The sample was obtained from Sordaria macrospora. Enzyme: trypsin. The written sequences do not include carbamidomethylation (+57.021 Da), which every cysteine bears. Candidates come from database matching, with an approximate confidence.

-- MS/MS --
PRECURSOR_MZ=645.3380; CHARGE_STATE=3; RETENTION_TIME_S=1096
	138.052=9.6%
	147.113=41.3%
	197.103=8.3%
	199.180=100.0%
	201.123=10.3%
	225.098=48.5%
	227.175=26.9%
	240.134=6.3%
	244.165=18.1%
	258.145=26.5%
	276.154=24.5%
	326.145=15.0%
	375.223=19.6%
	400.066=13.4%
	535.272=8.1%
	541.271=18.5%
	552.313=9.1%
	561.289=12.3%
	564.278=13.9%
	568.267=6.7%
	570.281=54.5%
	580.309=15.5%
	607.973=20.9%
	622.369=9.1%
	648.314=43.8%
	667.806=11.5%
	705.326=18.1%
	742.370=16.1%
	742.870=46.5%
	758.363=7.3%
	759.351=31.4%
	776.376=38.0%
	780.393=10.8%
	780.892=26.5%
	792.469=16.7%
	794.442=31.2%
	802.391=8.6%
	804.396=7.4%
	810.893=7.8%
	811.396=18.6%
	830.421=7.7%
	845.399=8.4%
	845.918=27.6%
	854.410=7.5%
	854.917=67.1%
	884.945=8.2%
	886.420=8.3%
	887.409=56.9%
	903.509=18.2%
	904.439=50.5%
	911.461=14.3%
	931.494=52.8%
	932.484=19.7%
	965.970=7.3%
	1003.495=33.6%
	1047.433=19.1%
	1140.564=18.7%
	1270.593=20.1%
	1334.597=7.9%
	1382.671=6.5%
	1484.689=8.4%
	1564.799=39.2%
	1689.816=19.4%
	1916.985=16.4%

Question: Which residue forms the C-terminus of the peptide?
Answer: Lysine [K].

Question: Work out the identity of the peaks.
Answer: y1 +K 147.113; y2 +E 276.154; y3 +V 375.223; y5 +GE 561.289; y6 +S 648.314; y7 +Q 776.376; y8 +Q 904.439; y9 +V 1003.495; y10 +H 1140.564; y12 +IE 1382.671; y13²⁺ +T 742.370; y14²⁺ +H 810.893; y15²⁺ +S 854.410; b2 +IL 227.175; b5 +SHT 552.313; b7 +IE 794.442; b8 +H 931.494; b14²⁺ 780.393; y2-H2O 258.145; y7-H2O 758.363; y7-NH3 759.351; y8-H2O 886.420; y8-NH3 887.409; y14-NH3²⁺ 802.391; y15-H2O 1689.816; y15-H2O²⁺ 845.399; y15-NH3²⁺ 845.918; a2 199.180; a8 903.509; int SH-CO 197.103; int LS 201.123; int SH 225.098; int SHT 326.145

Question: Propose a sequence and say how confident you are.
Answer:
1. ILSHTIEHVQQSGEVEK (99%)

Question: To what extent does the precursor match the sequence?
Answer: That is an error of +0.9 ppm, since the calculated m/z is 645.3374.

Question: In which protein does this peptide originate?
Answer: Chromosome transmission fidelity protein 4 (SMACR_00006, A0A8S8ZKU1), residues 287 to 303.

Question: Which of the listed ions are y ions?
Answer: y1, y2, y3, y5, y6, y7, y8, y9, y10, y12, y13, y14 and y15.